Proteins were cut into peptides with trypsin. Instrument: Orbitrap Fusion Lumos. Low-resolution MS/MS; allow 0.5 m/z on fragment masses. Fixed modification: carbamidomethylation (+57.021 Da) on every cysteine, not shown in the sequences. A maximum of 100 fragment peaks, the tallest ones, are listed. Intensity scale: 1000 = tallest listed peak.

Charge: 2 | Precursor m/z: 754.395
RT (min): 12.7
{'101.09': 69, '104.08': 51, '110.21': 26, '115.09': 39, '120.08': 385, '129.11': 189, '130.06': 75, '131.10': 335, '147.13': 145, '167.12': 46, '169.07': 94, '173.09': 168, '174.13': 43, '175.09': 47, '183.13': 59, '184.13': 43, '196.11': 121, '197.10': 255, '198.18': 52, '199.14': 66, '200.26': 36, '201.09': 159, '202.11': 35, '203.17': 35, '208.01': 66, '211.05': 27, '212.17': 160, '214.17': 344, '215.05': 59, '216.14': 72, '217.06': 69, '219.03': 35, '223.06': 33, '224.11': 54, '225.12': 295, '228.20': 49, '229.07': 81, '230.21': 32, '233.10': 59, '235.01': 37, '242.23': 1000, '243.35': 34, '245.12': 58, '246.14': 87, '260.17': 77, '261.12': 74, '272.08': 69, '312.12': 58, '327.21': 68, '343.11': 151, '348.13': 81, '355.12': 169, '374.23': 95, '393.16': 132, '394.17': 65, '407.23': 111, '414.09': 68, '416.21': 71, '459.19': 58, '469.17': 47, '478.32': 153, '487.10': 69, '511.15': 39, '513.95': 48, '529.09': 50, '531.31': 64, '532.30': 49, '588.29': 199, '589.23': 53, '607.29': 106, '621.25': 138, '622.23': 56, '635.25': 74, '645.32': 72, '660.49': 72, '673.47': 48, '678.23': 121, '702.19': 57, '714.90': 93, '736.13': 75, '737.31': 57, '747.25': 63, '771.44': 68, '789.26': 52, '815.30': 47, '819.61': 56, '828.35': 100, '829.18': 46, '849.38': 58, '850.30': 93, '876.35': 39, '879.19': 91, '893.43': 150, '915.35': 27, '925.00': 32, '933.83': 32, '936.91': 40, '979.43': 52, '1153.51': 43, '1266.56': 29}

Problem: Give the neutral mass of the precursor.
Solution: Result 1506.775 Da; calc: (m/z − 1.00728) × 2.

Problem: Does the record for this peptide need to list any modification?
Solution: No, none to report.

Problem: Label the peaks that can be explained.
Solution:
104.08: M immonium
120.08: F immonium
129.11: y1-H2O
147.13: y1
214.17: a2
224.11: b2-H2O
225.12: b2-NH3
242.23: b2 or y2-H2O
260.17: y2
327.21: a3
355.12: b3
407.23: y3
469.17: b4-NH3
478.32: y4
607.29: y5
678.23: y6
702.19: b6
893.43: y8
1153.51: y10
1266.56: y11

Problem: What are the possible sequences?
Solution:
- LQIMESQAEAFLK - 0.99

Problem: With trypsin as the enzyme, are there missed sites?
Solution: The peptide contains none.